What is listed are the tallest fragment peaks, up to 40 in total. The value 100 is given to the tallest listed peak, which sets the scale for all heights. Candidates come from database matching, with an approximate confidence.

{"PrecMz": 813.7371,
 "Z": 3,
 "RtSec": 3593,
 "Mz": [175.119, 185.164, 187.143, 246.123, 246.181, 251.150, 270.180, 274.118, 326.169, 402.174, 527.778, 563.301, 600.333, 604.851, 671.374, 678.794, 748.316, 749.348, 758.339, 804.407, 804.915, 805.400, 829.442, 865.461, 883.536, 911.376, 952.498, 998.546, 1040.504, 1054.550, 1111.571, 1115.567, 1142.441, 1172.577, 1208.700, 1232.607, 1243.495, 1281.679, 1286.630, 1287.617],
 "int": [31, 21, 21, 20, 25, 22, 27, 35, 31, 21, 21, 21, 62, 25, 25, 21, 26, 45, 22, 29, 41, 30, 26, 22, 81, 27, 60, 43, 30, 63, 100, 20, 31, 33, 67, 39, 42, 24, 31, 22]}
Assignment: KYVKNEDYINGYSEYLVDVK
Certainty: highly likely, 90%
Calculated monoisotopic mass: 2438.2006 Da
Peak assignments: 246.181 y2 | 865.461 y7 | 952.498 y8 | 1040.504 b8 | 1115.567 y9 | 1172.577 y10 | 1286.630 y11
Another precursor seems to contribute: SWAGLGPQSAAPDLQK, charge 2, m/z 813.42; its peaks: 274.118 b2 | 402.174 b4 | 600.333 y5 | 671.374 y6 | 829.442 y8 | 1054.550 y10 | 1111.571 y11 | 1281.679 y13

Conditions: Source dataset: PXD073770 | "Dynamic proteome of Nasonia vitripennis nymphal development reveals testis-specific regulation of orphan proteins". Sample organism: Nasonia vitripennis. Protease: trypsin. MS instrument: Q Exactive HF.